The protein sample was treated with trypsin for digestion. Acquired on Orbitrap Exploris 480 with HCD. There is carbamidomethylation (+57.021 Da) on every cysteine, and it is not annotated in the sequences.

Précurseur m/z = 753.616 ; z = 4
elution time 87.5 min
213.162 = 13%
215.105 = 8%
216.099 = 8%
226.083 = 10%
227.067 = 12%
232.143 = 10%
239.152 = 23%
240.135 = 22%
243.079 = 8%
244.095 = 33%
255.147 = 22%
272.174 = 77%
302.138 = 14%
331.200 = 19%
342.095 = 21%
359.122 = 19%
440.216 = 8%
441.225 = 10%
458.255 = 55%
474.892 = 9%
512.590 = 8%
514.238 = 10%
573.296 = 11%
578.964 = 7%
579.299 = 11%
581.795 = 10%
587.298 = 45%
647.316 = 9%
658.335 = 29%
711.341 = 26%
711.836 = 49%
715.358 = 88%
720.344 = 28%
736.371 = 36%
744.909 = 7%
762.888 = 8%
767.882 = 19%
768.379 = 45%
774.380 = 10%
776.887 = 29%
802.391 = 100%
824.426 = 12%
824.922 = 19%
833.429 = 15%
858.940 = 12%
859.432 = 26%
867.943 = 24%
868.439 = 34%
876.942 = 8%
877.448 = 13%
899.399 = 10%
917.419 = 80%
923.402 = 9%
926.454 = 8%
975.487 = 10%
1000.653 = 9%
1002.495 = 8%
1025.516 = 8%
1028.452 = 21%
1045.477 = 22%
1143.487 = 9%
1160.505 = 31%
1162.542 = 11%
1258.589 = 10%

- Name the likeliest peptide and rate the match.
  QKAEVYSHVHMELISVDQDSGAEWPR [99%]

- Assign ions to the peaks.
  {"215.105": "int VD", "216.099": "int SGA", "239.152": "b2-H2O", "240.135": "b2-NH3", "244.095": "int DQ", "255.147": "y2-NH3", "272.174": "y2", "302.138": "int SVD", "359.122": "int DQD", "440.216": "b4-NH3", "441.225": "y3-NH3", "458.255": "y3", "514.238": "y9-H2O²⁺", "581.795": "b10-NH3²⁺", "587.298": "y4", "647.316": "b11-NH3²⁺", "658.335": "y5", "711.341": "b12-H2O²⁺", "711.836": "b12-NH3²⁺", "715.358": "y6", "720.344": "b12²⁺", "767.882": "b13-H2O²⁺", "768.379": "b13-NH3²⁺", "776.887": "b13²⁺", "802.391": "y7", "824.426": "b14-H2O²⁺", "824.922": "b14-NH3²⁺", "833.429": "b14²⁺", "867.943": "b15-H2O²⁺", "868.439": "b15-NH3²⁺", "876.942": "b15²⁺", "877.448": "b15²⁺ isotope", "899.399": "y8-H2O", "917.419": "y8", "975.487": "b17-NH3²⁺", "1025.516": "b9-NH3", "1028.452": "y9-NH3", "1045.477": "y9", "1143.487": "y10-NH3", "1160.505": "y10"}